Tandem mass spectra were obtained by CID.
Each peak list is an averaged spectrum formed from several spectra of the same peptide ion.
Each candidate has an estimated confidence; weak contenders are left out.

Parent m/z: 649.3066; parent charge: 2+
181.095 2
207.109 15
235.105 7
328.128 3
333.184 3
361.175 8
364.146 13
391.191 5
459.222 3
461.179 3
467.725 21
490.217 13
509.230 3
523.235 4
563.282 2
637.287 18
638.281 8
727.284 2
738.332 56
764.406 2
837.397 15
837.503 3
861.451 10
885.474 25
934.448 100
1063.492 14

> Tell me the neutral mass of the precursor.
First m/z − 1.00728, then × 2: 1296.599 Da.

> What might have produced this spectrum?
- SFEPVTFEGER [0.99]

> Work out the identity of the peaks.
y3 at 361.175, y4 at 490.217, y5 at 637.287, y6 at 738.332, y7 at 837.397, y8 at 934.448, y8²⁺ at 467.725, y9 at 1063.492, b2 at 235.105, b3 at 364.146, y8-NH3²⁺ at 459.222, y9-H2O²⁺ at 523.235, a2 at 207.109, y5 13C at 638.281

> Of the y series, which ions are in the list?
y3, y4, y5, y6, y7, y8 and y9.

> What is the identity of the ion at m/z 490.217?
The peak at m/z 490.217 is y4: the last 4 residues (EGER), charge 1+.

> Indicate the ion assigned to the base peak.
m/z 934.448 is identified as y8, representing the last 8 residues (PVTFEGER), charge 1+.

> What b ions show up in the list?
b2 and b3.